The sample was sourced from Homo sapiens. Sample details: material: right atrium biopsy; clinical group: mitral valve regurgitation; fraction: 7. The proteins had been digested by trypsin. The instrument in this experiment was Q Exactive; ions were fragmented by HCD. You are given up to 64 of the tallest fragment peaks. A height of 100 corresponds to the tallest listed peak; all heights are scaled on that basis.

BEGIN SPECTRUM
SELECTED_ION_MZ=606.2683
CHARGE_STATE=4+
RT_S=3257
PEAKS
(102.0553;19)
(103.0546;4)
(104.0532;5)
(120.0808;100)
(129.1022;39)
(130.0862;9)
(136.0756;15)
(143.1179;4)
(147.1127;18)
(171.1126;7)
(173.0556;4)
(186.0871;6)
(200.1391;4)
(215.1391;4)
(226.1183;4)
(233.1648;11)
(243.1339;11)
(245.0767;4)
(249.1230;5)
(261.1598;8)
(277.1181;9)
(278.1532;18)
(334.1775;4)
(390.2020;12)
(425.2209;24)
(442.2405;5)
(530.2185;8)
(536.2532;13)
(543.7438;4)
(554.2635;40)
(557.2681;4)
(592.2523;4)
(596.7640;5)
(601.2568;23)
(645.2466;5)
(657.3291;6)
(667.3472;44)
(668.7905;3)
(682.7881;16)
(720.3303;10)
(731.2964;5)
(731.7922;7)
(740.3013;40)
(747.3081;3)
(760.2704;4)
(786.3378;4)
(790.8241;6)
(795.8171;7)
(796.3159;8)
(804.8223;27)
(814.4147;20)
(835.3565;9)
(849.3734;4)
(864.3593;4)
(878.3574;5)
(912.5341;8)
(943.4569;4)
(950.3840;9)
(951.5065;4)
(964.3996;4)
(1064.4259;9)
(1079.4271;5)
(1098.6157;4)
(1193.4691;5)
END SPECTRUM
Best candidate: DGDKNN(+0.98)DGRIDYDEFLEFMK (fairly confident, 85%) or DGDKN(+0.98)NDGRIDYDEFLEFMK (doubtful, 15%)
Positional isomers that this scan does not fully resolve.
Error: +0.4 ppm | Share of listed intensity explained: 82% | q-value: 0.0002 | Organism: Homo sapiens | Order taken from the database: D1-G2, D3-N5, G8-I10
Interpreted peaks for the leading candidate: immonium E (102.06), immonium M (104.05), immonium F (120.08), y(1)-H2O (129.10), y(1)-NH3 (130.09), immonium Y (136.08), y(1) (147.11), b(2) (173.06), LE-CO internal (215.14), FL-CO internal (233.16), LE internal (243.13), DE internal (245.08), EF-CO internal (249.12), FL internal (261.16), EF internal (277.12), y(2) (278.15), y(5)++ (334.18), EFL internal (390.20), y(3) (425.22), DGRI internal (442.24), b(5) (530.22), y(4)-H2O (536.25), b(10)++ (543.74), y(4) (554.26), b(11)-H2O++ (592.25), b(11)++ (601.26), b(6) (645.25), y(5) (667.35), y(10)++ (668.79), b(12)++ (682.79), b(13)-H2O++ (731.30), b(13)-NH3++ (731.79), b(13)++ (740.30), b(7) (760.27), b(14)-H2O++ (795.82), b(14)-NH3++ (796.32), b(14)++ (804.82), y(6) (814.41), b(15)++ (878.36), y(7) (943.46)